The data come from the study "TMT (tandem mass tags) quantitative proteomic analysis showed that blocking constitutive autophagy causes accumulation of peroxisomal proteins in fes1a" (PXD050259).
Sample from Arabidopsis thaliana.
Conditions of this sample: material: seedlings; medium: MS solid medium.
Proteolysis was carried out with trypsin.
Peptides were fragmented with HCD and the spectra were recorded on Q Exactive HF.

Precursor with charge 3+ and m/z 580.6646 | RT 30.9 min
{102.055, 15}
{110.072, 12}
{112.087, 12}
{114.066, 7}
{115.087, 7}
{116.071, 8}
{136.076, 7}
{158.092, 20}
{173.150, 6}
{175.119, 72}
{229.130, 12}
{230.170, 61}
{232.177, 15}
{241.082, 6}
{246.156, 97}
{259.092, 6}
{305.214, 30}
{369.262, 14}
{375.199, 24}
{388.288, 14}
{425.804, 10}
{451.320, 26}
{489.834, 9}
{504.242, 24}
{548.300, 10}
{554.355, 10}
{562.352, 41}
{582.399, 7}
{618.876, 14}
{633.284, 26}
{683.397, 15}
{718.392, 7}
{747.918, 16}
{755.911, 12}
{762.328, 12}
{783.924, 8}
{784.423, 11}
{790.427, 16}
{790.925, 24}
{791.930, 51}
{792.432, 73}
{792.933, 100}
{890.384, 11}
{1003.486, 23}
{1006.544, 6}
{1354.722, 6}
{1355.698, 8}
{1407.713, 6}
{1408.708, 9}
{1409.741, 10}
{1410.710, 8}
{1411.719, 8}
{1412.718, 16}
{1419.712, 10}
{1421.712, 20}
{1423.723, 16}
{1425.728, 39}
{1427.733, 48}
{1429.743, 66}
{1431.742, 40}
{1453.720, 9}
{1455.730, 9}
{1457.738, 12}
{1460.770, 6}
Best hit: (+304.21)-K(+304.21)LQEEEEAR
Probability: 99%
PTMs: a TMTpro tag on the N-terminus and a TMTpro tag on K1 | Formula: C62[13C]14H128N16[15N]4O25 | Theoretical neutral mass: 1738.9711 Da | Share of listed intensity explained: 33% | Bond coverage: 8 of 8 | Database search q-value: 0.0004 | Observed mass: 1738.972 Da
Matched peaks:
y1 175.119
y2 246.156
y3 375.199
y4 504.242
y5 633.284
y6 762.328
y7 890.384
b1 2+ 369.262
b2 2+ 425.804
b3 2+ 489.834
b4 2+ 554.355
b5 2+ 618.876
b6 2+ 683.397
b7 2+ 747.918
y1-NH3 158.092
y2-NH3 229.130
immonium E 102.055
immonium R-NH3 112.087
tag ion 305.214